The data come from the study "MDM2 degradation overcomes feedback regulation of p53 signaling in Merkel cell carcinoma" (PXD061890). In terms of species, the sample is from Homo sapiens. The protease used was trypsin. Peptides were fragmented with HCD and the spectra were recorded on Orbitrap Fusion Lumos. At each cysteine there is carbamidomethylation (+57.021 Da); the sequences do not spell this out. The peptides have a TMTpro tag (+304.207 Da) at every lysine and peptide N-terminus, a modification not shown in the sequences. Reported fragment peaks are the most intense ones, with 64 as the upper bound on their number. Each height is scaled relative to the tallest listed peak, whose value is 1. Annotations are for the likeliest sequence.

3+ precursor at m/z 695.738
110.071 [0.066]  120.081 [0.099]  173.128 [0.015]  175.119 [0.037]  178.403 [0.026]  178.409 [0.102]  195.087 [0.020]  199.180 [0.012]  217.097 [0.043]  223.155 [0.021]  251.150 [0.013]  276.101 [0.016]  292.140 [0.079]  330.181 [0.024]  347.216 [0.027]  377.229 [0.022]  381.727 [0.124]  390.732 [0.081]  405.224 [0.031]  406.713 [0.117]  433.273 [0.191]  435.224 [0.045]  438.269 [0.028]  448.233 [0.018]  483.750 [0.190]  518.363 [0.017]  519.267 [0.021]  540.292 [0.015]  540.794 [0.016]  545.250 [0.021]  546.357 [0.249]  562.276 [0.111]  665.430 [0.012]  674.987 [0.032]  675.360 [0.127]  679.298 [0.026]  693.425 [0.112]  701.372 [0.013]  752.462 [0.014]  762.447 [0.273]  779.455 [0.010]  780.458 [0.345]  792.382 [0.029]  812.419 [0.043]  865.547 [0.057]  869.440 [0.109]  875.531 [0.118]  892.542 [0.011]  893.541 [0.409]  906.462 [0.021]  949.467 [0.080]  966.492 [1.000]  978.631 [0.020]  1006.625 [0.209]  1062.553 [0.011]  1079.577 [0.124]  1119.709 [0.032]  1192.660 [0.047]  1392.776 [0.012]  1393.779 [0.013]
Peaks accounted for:
966.49: y(8)
893.54: b(5)
780.46: b(4)
762.45: b(4)-H2O
546.36: b(2)
1006.63: b(6)
433.27: b(1)
483.75: y(8)^2
675.36: y(5)
1079.58: y(9)
875.53: b(5)-H2O
406.71: y(6)^2
693.43: b(3)
562.28: y(4)
869.44: y(7)
120.08: F immonium
949.47: y(8)-NH3
292.14: int(PGH)
110.07: H immonium
865.55: a(5)
1192.66: y(10)
435.22: y(7)^2
812.42: y(6)
175.12: y(1)
1119.71: b(7)
405.22: int(IPGH)
679.30: int(PGHINC)
223.16: int(HI-CO)
519.27: int(PGHIN)
545.25: y(4)-NH3
978.63: a(6)
195.09: int(GH)
448.23: y(3)
518.36: a(2)
540.79: y(9)^2+i
540.29: y(9)^2
752.46: a(4)
251.15: int(HI)
1393.78: y(12)+i
665.43: a(3)
1392.78: y(12)
1062.55: y(9)-NH3
Candidate: QIFSLIIPGHINCIR
ID confidence: 0.99
Modifications: only the fixed ones
Formula: C89[13C]7H158N24[15N]2O23S
Calculated monoisotopic mass: 2084.1889 Da
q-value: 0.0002
Protein match: DNA-directed RNA polymerase II subunit RPB1 (POLR2A, P24928)
Precursor neutral mass: 2084.192 Da